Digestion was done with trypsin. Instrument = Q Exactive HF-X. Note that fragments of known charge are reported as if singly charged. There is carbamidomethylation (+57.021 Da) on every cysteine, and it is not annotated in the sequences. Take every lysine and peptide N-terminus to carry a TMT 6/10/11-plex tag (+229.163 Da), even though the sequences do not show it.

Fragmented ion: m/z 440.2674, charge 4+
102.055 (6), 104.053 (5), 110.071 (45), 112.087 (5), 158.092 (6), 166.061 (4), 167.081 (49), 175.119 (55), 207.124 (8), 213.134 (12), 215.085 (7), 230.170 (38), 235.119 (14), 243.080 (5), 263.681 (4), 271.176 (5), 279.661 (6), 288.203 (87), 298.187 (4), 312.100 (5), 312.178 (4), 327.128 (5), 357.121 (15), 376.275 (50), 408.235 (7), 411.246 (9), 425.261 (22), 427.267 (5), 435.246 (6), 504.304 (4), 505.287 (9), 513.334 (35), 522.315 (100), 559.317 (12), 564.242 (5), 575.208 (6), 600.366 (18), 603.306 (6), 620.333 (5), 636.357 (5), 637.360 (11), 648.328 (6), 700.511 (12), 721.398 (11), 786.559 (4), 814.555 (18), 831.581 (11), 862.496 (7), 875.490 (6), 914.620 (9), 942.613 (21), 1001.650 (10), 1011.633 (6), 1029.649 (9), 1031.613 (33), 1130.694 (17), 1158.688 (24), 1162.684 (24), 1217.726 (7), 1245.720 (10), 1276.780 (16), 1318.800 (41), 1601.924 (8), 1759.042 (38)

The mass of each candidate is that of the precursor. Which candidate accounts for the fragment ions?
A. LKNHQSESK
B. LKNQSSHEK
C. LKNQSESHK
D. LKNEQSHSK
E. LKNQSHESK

LKNQSESHK, labeled C.

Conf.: confident, 99%
Annotation:
  376.275 y1
  110.071 imm(H)
  230.170 cleaved tag
  513.334 y2
  1158.688 b6
  942.613 b4
  600.366 y3
  814.555 b3
  1130.694 a6
  700.511 b2
  1245.720 b7
  1001.650 a5
  914.620 a4
  1029.649 b5
  1217.726 a7
  1011.633 b5-H2O
  102.055 imm(E)
  786.559 a3